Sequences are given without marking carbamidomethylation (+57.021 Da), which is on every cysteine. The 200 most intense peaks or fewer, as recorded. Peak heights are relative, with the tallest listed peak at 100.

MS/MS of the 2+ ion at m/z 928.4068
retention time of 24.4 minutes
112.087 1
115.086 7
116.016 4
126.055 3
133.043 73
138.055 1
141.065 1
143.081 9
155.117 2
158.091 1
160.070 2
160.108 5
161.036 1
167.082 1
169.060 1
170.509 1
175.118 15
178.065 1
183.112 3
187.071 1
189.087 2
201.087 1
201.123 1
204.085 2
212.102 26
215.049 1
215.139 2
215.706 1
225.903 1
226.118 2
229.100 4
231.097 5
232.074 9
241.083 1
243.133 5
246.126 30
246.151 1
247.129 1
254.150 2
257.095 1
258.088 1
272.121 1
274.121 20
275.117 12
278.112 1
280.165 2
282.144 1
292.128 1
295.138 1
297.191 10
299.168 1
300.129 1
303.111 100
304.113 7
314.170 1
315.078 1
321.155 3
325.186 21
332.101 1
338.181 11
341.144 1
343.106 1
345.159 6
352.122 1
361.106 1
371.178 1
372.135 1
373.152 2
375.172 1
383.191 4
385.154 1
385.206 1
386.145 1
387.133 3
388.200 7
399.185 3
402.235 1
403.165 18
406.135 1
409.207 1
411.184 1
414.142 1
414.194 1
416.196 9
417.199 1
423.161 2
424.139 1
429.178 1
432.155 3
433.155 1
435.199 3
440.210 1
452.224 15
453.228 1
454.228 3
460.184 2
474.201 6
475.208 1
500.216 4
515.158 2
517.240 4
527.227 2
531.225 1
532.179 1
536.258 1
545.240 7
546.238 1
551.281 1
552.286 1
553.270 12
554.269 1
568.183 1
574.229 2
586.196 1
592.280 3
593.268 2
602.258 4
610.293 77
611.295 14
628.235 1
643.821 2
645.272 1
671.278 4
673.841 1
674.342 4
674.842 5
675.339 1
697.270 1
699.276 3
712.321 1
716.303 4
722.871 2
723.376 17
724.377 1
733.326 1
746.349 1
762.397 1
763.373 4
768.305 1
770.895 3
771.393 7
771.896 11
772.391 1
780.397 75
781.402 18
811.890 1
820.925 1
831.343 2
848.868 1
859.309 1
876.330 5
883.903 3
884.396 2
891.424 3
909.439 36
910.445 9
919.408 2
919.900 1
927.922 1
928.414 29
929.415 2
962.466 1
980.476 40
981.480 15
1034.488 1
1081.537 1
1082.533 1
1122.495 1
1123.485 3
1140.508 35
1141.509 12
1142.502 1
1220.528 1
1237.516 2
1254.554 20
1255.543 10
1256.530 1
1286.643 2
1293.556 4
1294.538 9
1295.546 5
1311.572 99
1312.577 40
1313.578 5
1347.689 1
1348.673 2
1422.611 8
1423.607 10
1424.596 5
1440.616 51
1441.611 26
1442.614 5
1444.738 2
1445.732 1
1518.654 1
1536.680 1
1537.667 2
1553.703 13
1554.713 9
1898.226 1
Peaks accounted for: 112.087 imm. R-NH3 | 115.086 a2 | 133.043 imm. C(cam) | 143.081 b2 | 158.091 y1-NH3 | 169.060 internal EG-H2O | 175.118 y1 | 187.071 internal EG | 201.087 internal AE | 215.139 internal LE-CO | 232.074 internal AC | 243.133 internal LE | 246.126 internal CL-CO | 247.129 internal CL-CO iso1 | 274.121 internal CL | 275.117 a3 | 278.112 internal NY | 303.111 b3 | 304.113 b3 iso1 | 321.155 y2-NH3 | 332.101 internal GNC | 338.181 y2 | 345.159 internal ACL | 385.154 internal CLE-H2O | 388.200 a4 | 403.165 internal CLE | 414.194 internal LEGN | 416.196 b4 | 417.199 b4 iso1 | 435.199 y3-NH3 | 452.224 y3 | 453.228 y3 iso1 | 460.184 internal CLEG | 474.201 internal ACLE | 475.208 internal ACLE iso1 | 517.240 a5 | 527.227 b5-H2O | 545.240 b5 | 546.238 b5 iso1 | 553.270 y4 | 554.269 y4 iso1 | 592.280 y5-H2O | 593.268 y5-NH3 | 602.258 b6 | 610.293 y5 | 611.295 y5 iso1 | 699.276 b7-NH3 | 716.303 b7 | 723.376 y6 | 724.377 y6 iso1 | 763.373 y7-NH3 | 780.397 y7 | 781.402 y7 iso1 | 859.309 b8-NH3 | 876.330 b8 | 891.424 y8-H2O | 909.439 y8 | 910.445 y8 iso1 | 919.408 p-H2O 2+ | 962.466 y9-H2O | 980.476 y9 | 981.480 y9 iso1 | 1122.495 y10-H2O | 1123.485 y10-NH3 | 1140.508 y10 | 1141.509 y10 iso1 | 1237.516 y11-NH3 | 1254.554 y11 | 1293.556 y12-H2O | 1294.538 y12-NH3 | 1295.546 y12-NH3 iso1 | 1311.572 y12 | 1312.577 y12 iso1 | 1313.578 y12 iso2 | 1422.611 y13-H2O | 1423.607 y13-H2O iso1 | 1440.616 y13 | 1441.611 y13 iso1 | 1442.614 y13 iso2 | 1536.680 y14-NH3 | 1553.703 y14 | 1554.713 y14 iso1
Peptide: AACLEGNCAEGLGTNYR [confident, 99%]
Modified residues: only the fixed ones; Elemental formula: C74H118N24O28S2; Calculated monoisotopic mass: 1854.7989 Da; Precursor error: +0.1 ppm; Bond coverage: 15 of 16; Source protein: Prothrombin (F2, P00734); Protein's organism: Homo sapiens; Residues the ladder does not order: none

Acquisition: Biological source: Homo sapiens. Sample details: material: urine; clinical group: healthy; extract: protein fraction (ultrafiltration retentate, digested); fraction: fraction 3-5; method: LC-MS/MS, Q Exactive. The data were collected using HCD fragmentation.